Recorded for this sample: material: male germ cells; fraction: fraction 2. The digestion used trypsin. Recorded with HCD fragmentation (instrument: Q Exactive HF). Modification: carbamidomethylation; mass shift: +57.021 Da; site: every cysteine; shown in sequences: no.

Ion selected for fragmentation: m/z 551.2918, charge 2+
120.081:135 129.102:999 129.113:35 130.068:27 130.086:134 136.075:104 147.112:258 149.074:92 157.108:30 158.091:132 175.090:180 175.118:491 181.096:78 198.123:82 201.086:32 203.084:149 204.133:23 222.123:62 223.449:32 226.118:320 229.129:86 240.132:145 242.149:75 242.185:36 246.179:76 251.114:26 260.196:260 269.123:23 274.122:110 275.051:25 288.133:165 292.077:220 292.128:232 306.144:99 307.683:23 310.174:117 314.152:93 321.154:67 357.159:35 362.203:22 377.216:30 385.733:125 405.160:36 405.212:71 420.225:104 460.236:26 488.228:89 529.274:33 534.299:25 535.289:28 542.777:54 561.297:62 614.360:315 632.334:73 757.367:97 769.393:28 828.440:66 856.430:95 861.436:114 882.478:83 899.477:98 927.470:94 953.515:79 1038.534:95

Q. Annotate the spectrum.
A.
- 129.11: imm(R)
- 157.11: y1-H2O
- 158.09: y1-NH3
- 175.09: a2
- 175.12: y1
- 203.08: b2
- 229.13: y2-NH3
- 242.15: int(AVA)
- 307.68: y6++
- 377.22: y7-NH3++
- 385.73: y7++
- 488.23: b4
- 542.78: prec-NH3++
- 614.36: y6
- 757.37: b7
- 828.44: a8
- 856.43: b8
- 882.48: y8-NH3
- 899.48: a9
- 927.47: b9
- 953.52: y9-NH3

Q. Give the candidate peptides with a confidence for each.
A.
#1 MAERPTAVAR (very high, 99%)
Another precursor seems to contribute: EKPQMPTAHAAQSQK (3+), giving y1 147.11, y3 362.20, y5 561.30, y6 632.33, y7 769.39, y10 1038.53